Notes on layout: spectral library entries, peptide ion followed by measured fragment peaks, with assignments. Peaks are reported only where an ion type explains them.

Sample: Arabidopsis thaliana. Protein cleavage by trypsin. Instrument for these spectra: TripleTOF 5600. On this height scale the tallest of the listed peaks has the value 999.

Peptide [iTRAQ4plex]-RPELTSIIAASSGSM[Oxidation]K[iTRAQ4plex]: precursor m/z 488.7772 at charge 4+
291.220 764 y1
326.163 169 y5-H2O++
438.249 370 y2
499.312 254 a3
518.308 302 y4-CH4SO
525.283 282 y3
527.305 226 b3
598.855 229 b10++
605.341 184 y5-CH4SO
642.375 205 b11++
741.441 198 b5
828.466 664 b6
923.544 390 b7-H2O
941.557 728 b7
1054.644 780 b8
1125.681 999 b9
Confidence: very high, 99%